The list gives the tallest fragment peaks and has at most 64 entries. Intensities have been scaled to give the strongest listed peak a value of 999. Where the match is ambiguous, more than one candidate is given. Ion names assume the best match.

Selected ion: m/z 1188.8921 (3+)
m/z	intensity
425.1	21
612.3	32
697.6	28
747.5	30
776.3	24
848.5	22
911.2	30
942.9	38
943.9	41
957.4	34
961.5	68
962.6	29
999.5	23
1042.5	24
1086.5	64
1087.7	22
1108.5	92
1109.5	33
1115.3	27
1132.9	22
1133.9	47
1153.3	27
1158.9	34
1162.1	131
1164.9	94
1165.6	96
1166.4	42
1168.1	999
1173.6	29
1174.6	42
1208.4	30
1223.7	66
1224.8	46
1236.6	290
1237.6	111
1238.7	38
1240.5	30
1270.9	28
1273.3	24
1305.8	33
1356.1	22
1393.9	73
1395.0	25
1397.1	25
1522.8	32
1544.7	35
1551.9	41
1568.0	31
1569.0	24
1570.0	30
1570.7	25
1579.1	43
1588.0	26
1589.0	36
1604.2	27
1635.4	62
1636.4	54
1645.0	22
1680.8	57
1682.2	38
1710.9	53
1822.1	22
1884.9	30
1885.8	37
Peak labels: 957.4 is y8, 1223.7 is y10 +HE, 612.3 is y10++, 1393.9 is y12 +GI, 1551.9 is y14 +SA, 999.5 is y18++, 1164.9 is y21++ +PSF, 1522.8 is y27++, 747.5 is b5, 848.5 is b6 +T, 961.5 is b7 +L, 1108.5 is b8 +F, 1236.6 is b9 +Q, 1568.0 is b12 +PSF, 1588.0 is b27++, 962.6 is b7 13C, 1109.5 is b8 13C, 1224.8 is y10 13C, 1237.6 is b9 13C, 1395.0 is y12 13C, 1569.0 is b12 13C
Rank 1: [Carbamidomethyl]-FRC[Carbamidomethyl]PETLFQPSFIGM[Oxidation]ESAGIHETTYNSIMK (65%); or FRC[Carbamidomethyl]PE[Carbamidomethyl]TLFQPSFIGM[Oxidation]ESAGIHETTYNSIMK (5%)
The site of the modification is ambiguous.

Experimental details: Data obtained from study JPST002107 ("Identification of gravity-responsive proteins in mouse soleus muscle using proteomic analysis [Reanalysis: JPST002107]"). Organism: Mus musculus. Sample conditions: strain: C57BL/6J; material: soleus muscle; treatment: hindlimb unloading. Digest: trypsin. Acquired on LTQ Orbitrap Elite. Fragment tolerance: 0.5 m/z.